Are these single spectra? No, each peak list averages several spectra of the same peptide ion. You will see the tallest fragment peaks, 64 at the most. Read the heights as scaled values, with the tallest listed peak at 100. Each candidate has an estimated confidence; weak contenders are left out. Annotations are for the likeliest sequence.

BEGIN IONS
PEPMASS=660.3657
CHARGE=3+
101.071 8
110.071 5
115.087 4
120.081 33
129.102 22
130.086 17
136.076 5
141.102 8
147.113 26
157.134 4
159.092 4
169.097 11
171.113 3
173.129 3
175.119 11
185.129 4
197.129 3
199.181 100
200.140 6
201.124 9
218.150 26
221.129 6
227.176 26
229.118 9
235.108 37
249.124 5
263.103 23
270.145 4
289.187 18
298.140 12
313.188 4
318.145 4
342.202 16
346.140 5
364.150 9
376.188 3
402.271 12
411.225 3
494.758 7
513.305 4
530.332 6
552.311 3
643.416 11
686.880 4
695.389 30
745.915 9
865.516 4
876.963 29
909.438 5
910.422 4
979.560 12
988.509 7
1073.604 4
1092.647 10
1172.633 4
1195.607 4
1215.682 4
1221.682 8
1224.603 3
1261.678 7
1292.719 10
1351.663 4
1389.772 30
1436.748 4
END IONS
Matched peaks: a2 199.181, int DF-CO 235.108, immonium F 120.081, y13^2 695.389, y13 1389.772, y16^2 876.963, y2 218.150, y1 147.113, b2 227.176, int DF 263.103, y1-H2O 129.102, y3 289.187, y1-NH3 130.086, b3 342.202, y4 402.271, y6 643.416, int PA 169.097, y12 1292.719, int LD 229.118, y14^2 745.915, int DFT 364.150, y2-NH3 201.124, immonium Q 101.071, y11 1221.682, int PA-CO 141.102, y5 530.332, int FT-CO 221.129, y2-H2O 200.140, b8 909.438, int DFT-H2O 346.140, int FT 249.124, int LA 185.129, y13-NH3^2 686.880, y5-NH3 513.305, int TPA 270.145, int QLA 313.188, int LA-CO 157.134, int LDF 376.188
Assignment: LLDFTPAELNSLLQLAAK plus a sodium ion in place of a proton (+21.982 Da), site not determined
Estimated confidence: firm, 99%
Competing matches: none in contention

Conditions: The analysed material came from Escherichia coli. The peptide ions were fragmented by HCD.